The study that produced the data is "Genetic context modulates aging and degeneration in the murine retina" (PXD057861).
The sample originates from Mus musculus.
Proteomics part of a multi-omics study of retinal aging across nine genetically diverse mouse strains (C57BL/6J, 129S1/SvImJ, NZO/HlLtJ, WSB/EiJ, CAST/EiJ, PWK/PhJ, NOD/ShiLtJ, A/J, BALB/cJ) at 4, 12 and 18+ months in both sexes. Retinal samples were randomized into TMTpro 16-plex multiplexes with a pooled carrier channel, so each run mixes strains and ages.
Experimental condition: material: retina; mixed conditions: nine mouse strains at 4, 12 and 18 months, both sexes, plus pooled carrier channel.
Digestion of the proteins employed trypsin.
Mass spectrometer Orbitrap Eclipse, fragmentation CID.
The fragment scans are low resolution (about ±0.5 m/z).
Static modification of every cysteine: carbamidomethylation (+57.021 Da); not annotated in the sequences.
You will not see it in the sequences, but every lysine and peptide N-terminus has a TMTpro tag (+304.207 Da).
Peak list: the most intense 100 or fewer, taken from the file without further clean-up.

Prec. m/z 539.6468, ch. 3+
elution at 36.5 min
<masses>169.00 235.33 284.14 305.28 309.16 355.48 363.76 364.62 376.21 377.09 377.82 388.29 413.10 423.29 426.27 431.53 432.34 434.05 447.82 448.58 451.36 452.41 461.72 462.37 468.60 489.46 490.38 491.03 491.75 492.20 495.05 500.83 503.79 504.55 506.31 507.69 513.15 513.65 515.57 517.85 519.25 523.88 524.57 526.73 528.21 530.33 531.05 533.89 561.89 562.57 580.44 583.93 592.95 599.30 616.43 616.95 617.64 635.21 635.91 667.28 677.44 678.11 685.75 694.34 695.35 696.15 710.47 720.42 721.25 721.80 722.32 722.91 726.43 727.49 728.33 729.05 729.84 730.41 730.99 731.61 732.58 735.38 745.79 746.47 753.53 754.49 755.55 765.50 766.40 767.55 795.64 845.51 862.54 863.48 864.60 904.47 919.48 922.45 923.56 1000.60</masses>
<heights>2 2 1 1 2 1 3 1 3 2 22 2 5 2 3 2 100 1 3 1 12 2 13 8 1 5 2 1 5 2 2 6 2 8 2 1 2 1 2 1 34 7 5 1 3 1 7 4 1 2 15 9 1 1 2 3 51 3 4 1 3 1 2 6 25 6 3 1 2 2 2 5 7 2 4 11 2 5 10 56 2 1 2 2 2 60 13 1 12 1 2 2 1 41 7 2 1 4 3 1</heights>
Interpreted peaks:
mz,ion
376.21,b1
377.82,b4++
426.27,b5++
432.34,y5++
451.36,y1
452.41,y1 isotope
461.72,b6++
489.46,b2
490.38,b2 isotope
500.83,y6++
519.25,b7++
580.44,y2
583.93,b8++
677.44,y3-H2O
695.35,y3
696.15,y3 isotope
754.49,b4
755.55,b4 isotope
766.40,y4
767.55,y4 isotope
863.48,y5
864.60,y5 isotope
Assignment: AIQHPADEK
P(correct): 99%
Modified residues: only the fixed ones | Matched intensity: 56% | Bonds covered: 8 of 8 | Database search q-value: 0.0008 | Organism: Mus musculus | Observed mass: 1615.919 Da | Peptide ends: one end was not made by the enzyme